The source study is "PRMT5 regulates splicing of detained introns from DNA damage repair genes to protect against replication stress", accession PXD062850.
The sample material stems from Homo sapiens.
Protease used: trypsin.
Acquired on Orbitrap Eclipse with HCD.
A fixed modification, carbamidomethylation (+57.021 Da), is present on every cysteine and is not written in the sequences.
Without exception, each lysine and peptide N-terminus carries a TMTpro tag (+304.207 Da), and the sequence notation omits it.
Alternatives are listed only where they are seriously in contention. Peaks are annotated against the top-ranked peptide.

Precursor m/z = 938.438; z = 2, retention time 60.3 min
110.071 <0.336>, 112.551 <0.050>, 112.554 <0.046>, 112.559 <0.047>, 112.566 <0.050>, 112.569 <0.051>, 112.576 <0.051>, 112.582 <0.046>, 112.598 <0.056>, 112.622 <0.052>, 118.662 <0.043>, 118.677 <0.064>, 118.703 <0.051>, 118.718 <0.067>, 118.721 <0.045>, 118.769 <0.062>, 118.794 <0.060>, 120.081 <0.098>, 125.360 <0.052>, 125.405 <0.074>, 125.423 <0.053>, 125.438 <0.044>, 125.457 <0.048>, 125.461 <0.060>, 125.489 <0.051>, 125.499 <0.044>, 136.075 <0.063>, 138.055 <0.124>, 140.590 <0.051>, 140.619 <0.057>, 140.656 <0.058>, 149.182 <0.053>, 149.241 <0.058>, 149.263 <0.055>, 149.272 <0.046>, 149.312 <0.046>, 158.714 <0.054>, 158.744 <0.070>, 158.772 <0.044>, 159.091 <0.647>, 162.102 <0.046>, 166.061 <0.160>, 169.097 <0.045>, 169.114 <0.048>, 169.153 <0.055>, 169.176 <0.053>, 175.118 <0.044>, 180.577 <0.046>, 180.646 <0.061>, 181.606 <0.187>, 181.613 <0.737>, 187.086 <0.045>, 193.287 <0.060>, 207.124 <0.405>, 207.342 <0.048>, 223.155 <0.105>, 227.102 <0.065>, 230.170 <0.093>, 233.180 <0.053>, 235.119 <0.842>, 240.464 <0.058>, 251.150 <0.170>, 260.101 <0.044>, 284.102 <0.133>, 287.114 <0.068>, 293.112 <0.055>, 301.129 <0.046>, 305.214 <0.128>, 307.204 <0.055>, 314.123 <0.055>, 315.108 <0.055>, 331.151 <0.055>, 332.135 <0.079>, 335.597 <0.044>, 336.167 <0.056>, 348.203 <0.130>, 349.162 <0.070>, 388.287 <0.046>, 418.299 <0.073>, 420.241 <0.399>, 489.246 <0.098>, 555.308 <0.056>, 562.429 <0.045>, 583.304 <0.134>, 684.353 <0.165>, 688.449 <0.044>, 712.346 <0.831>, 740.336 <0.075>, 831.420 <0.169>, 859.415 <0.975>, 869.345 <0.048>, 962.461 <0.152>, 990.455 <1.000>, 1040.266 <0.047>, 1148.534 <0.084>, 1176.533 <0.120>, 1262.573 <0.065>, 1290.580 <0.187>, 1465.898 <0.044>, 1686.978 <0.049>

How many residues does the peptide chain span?
Residues: 12.

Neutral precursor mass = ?
Applying (m/z − 1.00728) × 2 yields 1874.861 Da.

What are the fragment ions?
y(4) at 489.246 | b(1) +D at 420.241 | b(2) +Y at 583.304 | b(3) +E at 712.346 | b(4) +F at 859.415 | b(5) +M at 990.455 | b(6) +W at 1176.533 | b(7) +N at 1290.580 | a(2) at 555.308 | a(3) at 684.353 | a(4) at 831.420 | a(5) at 962.461 | a(6) at 1148.534 | a(7) at 1262.573 | PH-CO internal at 207.124 | HL-CO internal at 223.155 | PH internal at 235.119 | HL internal at 251.150 | YE internal at 293.112 | WN internal at 301.129 | PHL internal at 348.203 | NPH internal at 349.162 | immonium H at 110.071 | immonium F at 120.081 | immonium Y at 136.075 | immonium W at 159.091 | whole tag at 305.214

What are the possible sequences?
1) DYEFMWNPHLGY, 99%

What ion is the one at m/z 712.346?
m/z 712.346 corresponds to b(3), i.e. the first 3 residues (DYE), charge 1+.

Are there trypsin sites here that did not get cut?
None.

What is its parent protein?
Creatine kinase B-type (CKB, P12277), residues 268 to 279.

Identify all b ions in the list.
b1, b2, b3, b4, b5, b6 and b7.